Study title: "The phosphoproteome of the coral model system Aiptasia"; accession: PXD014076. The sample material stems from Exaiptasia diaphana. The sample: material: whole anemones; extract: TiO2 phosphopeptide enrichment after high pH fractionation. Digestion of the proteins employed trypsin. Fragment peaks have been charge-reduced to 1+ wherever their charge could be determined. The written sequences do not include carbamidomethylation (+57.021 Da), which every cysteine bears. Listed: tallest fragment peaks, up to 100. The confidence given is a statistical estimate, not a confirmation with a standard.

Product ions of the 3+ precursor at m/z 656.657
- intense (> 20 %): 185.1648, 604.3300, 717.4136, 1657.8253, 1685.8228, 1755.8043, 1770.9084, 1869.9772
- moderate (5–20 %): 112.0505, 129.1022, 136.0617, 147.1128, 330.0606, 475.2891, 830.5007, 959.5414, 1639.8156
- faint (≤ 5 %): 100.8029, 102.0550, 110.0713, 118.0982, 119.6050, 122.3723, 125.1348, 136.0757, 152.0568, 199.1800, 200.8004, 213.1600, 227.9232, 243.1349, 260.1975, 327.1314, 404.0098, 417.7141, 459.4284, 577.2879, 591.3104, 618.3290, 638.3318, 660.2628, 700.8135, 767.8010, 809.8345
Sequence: VLS[+79.9663]NEEEKELIESGALK
Chance of being right: 0.99
Runners-up: -
Modifications: phosphorylation on S3
Theoretical neutral mass: 1966.9500 Da
Intensity explained: 67%
Annotation: 147.1128 [y1], 260.1975 [y2], 475.2891 [y5], 604.3300 [y6], 717.4136 [y7], 830.5007 [y8], 959.5414 [y9], 1755.8043 [y15], 213.1600 [b2], 129.1022 [y1-H2O], 1657.8253 [y15-H3PO4], 1770.9084 [y16-H3PO4], 577.2879 [b10-H3PO4^2], 185.1648 [a2], 243.1349 [EL internal], 102.0550 [imm(E)]